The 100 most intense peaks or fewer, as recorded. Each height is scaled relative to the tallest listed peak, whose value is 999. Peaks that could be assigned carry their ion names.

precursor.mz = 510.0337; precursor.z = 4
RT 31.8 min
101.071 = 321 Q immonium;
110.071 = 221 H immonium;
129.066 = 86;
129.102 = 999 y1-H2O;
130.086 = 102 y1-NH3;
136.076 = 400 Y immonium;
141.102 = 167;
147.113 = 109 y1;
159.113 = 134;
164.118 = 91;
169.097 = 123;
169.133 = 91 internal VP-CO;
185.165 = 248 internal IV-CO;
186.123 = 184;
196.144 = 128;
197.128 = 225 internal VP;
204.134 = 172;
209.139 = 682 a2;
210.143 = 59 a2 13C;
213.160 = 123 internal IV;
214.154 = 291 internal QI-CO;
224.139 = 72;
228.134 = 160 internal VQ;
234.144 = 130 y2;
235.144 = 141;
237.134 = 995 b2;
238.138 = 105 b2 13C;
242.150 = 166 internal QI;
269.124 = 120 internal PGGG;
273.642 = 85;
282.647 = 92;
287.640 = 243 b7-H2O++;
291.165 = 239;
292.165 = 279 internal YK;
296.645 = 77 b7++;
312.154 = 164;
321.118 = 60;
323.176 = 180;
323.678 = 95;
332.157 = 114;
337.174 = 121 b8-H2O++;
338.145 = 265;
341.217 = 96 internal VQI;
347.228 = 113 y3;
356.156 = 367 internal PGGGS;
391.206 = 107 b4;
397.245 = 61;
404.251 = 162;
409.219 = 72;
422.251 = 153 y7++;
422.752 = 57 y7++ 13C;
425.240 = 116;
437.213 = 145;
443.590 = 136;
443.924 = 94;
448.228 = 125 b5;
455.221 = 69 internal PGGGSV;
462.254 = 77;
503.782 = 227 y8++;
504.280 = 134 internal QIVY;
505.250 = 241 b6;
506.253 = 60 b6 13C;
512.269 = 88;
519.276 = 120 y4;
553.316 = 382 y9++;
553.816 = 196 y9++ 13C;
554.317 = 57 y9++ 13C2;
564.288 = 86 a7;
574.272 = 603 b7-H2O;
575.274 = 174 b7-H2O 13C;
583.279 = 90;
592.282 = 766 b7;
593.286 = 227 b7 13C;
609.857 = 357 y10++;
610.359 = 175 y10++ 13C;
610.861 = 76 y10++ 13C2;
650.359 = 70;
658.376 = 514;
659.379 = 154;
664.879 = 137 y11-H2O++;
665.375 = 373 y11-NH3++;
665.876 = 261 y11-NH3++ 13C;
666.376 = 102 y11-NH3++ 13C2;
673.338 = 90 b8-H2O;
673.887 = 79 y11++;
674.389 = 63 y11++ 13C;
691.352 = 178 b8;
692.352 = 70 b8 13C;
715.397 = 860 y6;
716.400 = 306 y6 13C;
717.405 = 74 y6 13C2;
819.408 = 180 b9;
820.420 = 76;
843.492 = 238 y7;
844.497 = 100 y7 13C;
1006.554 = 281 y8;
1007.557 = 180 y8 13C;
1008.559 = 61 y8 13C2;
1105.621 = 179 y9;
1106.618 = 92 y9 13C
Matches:
  HVPGGGSVQIVYKPVD(cam)LSK, favoured, 70%
  none of these, outside chance, 30%
Precursor neutral mass: 2036.106 Da

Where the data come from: Organism of origin: Homo sapiens. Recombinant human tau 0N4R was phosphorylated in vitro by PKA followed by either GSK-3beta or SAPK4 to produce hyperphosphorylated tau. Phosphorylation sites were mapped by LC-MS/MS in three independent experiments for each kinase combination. Experimental condition: material: recombinant tau 0N4R protein; genotype: wild type tau; treatment: PKA then SAPK4 phosphorylation. Enzyme used for proteolysis: trypsin. MS used: Q Exactive.